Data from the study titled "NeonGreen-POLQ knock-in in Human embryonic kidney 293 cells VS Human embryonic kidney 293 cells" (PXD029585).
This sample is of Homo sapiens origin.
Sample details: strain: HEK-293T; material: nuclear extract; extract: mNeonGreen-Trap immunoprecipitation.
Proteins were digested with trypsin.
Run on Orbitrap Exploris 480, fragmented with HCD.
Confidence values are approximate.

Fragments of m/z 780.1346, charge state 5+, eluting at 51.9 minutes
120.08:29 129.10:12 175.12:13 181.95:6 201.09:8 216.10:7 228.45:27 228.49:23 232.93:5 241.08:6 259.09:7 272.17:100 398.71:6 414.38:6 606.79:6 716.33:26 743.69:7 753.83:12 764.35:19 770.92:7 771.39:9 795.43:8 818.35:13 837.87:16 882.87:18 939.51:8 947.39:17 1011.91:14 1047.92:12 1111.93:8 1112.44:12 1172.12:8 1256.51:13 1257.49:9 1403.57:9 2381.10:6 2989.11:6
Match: KSSVM[+15.9949]RENENGEEEEEEAEFGEEDLFHQQGDPR - good, 90%
PTMs: oxidation on M5
Elemental formula: C159H238N46O67S
Calculated monoisotopic mass: 3895.6351 Da
Bonds covered: 10 of 32
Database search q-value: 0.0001
Source protein: Lamin-B2 (LMNB2, Q03252)
Position in protein: 579-611
Protein's organism: Homo sapiens
Residues whose order the peaks leave open: K1-E13, A18-E19, G21-E23, D24-D31
Fragment annotation: 120.08 immonium F, 175.12 y1, 201.09 internal EA, 241.08 internal EE-H2O, 259.09 internal EE, 272.17 y2, 606.79 y10^2, 753.83 b13^2, 764.35 y13^2, 818.35 b14^2, 837.87 y14^2, 882.87 b15^2, 947.39 b16^2, 1011.91 b17^2